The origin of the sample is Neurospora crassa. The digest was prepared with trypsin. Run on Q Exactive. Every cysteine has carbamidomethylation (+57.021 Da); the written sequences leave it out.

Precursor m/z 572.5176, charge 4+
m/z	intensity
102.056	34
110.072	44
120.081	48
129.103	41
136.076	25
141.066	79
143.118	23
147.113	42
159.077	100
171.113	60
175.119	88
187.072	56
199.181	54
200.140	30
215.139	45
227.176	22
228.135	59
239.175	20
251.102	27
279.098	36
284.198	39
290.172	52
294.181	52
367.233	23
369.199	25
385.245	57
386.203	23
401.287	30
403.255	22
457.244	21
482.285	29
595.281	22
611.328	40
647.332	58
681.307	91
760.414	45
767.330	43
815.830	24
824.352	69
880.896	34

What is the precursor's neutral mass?
From (m/z − 1.00728) × 4 we get 2286.041 Da.

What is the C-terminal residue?
Arginine [R].

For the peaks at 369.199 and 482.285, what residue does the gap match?
The spacing comes out at 113.086. That corresponds to leucine or isoleucine (L/I), residue mass 113.084.

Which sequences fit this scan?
{"GEGGILLNGDGDRFCDELGHR": "99%"}

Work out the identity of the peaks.
175.119  y(1) +R
369.199  y(3) +GH
482.285  y(4) +L
611.328  y(5) +E
595.281  y(9)++
681.307  y(11)++ +GD
767.330  y(13)++ +GD
824.352  y(14)++ +N
880.896  y(15)++ +L
187.072  b(2) +GE
159.077  a(2)
143.118  internal GI-CO
171.113  internal GI
199.181  internal IL-CO
200.140  internal LN-CO
227.176  internal IL
228.135  internal LN
284.198  internal GIL
102.056  imm E
110.072  imm H
120.081  imm F

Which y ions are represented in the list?
y1, y3, y4, y5, y9, y11, y13, y14 and y15.

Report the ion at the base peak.
Ion a(2) is the peak at m/z 159.077: the first 2 residues (GE), charge 1+, minus CO.

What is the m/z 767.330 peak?
That's y(13)++ at m/z 767.330, in other words the last 13 residues (GDGDRFCDELGHR), charge 2+.

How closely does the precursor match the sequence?
With a calculated m/z of 572.5185, the error comes to -1.5 ppm.